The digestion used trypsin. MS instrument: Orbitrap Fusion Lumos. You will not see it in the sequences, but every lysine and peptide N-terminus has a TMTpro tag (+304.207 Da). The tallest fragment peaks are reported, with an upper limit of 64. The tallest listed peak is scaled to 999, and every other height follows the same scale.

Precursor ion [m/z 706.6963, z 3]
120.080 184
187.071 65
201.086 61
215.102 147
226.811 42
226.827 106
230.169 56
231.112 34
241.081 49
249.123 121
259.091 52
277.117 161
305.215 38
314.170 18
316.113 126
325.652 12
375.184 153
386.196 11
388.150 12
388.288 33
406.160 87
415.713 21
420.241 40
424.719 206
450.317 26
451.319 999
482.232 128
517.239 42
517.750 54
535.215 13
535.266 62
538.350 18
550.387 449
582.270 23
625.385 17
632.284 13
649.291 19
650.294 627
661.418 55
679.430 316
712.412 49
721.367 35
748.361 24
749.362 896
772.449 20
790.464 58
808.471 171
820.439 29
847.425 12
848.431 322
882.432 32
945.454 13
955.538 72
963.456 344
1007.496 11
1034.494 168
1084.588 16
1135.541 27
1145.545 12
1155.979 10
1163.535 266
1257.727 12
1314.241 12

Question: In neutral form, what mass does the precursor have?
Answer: Using (m/z − 1.00728) × 3, the mass is 2117.067 Da.

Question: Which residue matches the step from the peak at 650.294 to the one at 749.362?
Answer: Gap of 99.068 observed, consistent with residue mass 99.068 for valine (V).

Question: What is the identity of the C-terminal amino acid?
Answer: K = lysine.

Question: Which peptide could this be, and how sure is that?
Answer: DDDVVDAEFEEVK (confidence 0.99)

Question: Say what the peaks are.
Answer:
120.080 → imm(F)
187.071 → int(DA)
201.086 → int(AE)
215.102 → int(DV)
241.081 → int(EE-H2O)
249.123 → int(EF-CO)
259.091 → int(EE)
277.117 → int(EF)
305.215 → cleaved tag
314.170 → int(DVV)
316.113 → int(DAE)
388.150 → int(EFE-H2O)
406.160 → int(EFE)
420.241 → b1
451.319 → y1
535.266 → b2
550.387 → y2
632.284 → b3-H2O
650.294 → b3
661.418 → y3-H2O
679.430 → y3
721.367 → a4
749.362 → b4
790.464 → y4-H2O
808.471 → y4
820.439 → a5
848.431 → b5
945.454 → b6-H2O
955.538 → y5
963.456 → b6
1034.494 → b7
1084.588 → y6
1135.541 → a8
1163.535 → b8

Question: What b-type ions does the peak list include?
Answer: b1, b2, b3, b4, b5, b6, b7 and b8.

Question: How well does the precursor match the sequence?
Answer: The error is +0.4 ppm, given a calculated m/z of 706.6960.